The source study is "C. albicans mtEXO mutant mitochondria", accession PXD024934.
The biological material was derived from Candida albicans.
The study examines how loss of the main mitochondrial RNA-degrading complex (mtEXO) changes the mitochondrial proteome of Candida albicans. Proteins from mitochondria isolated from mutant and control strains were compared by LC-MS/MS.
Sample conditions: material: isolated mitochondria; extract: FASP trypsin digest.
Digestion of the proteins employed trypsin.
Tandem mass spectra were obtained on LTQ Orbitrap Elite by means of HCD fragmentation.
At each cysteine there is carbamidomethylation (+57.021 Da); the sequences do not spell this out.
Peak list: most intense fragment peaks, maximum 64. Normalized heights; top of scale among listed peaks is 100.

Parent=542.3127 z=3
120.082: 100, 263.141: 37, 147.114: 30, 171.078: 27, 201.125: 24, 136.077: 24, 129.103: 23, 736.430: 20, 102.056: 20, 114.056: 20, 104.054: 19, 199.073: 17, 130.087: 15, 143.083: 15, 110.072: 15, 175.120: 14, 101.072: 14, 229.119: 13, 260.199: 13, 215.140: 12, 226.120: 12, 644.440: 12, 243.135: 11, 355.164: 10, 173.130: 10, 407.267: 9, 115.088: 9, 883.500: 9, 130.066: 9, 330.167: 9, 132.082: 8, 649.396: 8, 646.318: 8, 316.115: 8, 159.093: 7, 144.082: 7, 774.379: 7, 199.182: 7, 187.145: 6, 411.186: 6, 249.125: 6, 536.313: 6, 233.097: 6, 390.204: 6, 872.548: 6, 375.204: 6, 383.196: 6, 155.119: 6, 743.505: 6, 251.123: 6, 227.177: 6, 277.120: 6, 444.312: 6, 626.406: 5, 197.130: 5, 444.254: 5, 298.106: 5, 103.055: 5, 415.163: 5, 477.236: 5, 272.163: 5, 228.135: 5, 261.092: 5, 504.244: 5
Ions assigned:
147.114  y1
260.199  y2
187.145  y3++
644.440  y6
743.505  y7
872.548  y8
316.115  b3
129.103  y1-H2O
130.087  y1-NH3
298.106  b3-H2O
411.186  b4-H2O
102.056  a1
536.313  prec-H2O+++
101.072  immonium Q
Candidates:
#1 EGEIVPQEVTVALLK [99%]
Mods: none
Molecular formula: C73H125N17O24
Monoisotopic mass: 1623.9083 Da
Precursor error: +4.9 ppm
Explained intensity: 22%
Cleavages seen: 7 of 14